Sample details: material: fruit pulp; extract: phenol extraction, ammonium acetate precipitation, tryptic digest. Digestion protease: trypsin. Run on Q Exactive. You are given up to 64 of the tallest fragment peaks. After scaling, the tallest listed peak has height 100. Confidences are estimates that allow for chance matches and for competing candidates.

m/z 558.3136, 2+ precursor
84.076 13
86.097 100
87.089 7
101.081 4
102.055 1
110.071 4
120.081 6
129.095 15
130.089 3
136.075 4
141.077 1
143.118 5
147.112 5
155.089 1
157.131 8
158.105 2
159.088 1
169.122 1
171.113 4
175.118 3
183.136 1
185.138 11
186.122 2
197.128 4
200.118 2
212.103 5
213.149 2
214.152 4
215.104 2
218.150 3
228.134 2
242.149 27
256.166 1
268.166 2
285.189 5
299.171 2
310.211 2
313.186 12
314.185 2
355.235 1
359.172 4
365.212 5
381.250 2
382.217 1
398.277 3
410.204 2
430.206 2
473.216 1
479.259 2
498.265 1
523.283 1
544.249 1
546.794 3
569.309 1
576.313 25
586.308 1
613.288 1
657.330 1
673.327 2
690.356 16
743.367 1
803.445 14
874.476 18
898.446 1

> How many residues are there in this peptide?
Residues: 11.

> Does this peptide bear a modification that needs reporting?
No modifications to list.

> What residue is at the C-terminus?
Lysine [K].

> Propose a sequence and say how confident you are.
AGIALNPNFAK (confidence 99%)

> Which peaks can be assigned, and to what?
147.112	y1+ +K
218.150	y2+ +A
479.259	y4+ +NF
576.313	y5+ +P
690.356	y6+ +N
803.445	y7+ +L
874.476	y8+ +A
242.149	b3+ +AGI
313.186	b4+ +A
673.327	y6-NH3+
523.283	b6-NH3+
214.152	a3+
143.118	int. GI-CO
171.113	int. GI
212.103	int. NP
228.134	int. LN
299.171	int. ALN
355.235	int. GIAL
359.172	int. PNF
430.206	int. PNFA
473.216	int. NPNF
86.097	L/I immonium
120.081	F immonium

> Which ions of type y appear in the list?
y1, y2, y4, y5, y6, y7 and y8.

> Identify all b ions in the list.
b3 and b4.

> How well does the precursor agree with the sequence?
The theoretical value, m/z 558.3140, yields a relative error of -0.8 ppm.